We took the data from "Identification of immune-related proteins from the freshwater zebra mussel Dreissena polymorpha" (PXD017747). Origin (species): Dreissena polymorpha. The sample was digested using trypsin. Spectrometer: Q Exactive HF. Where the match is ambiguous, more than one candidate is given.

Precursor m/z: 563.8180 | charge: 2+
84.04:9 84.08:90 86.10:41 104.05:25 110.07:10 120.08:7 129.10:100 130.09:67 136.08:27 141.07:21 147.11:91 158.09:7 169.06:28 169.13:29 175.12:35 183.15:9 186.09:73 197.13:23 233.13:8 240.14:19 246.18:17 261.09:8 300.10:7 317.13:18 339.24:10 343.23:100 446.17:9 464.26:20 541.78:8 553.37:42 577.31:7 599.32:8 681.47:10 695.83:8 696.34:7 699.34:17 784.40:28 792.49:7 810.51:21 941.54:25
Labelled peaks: 147.11: y(1) +K, 246.18: y(2) +V, 343.23: y(3) +P, 553.37: y(5) +PI, 681.47: y(6) +K, 810.51: y(7) +E, 941.54: y(8) +M, 186.09: b(2) +AN, 317.13: b(3) +M, 446.17: b(4) +E, 784.40: b(7) +KPI, 129.10: y(1)-H2O, 130.09: y(1)-NH3, 169.06: b(2)-NH3, 300.10: b(3)-NH3, 158.09: a(2), 169.13: internal-PV-CO, 197.13: internal-PV, 261.09: internal-ME, 339.24: internal-KPI, 84.04: imm E-H2O, 84.08: imm K-NH3, 86.10: imm L/I, 104.05: imm M
Match: ANMEKPIPVK
Assignment confidence: firm, 99%
Modified residues: none
Calculated monoisotopic mass: 1125.6216 Da
Explained intensity: 80%
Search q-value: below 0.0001
Source protein: Ribosomal protein L3 (DPMN_024036, A0A9D4LP06)
Location: 199-208
Organism: Dreissena polymorpha
Measured neutral mass: 1125.621 Da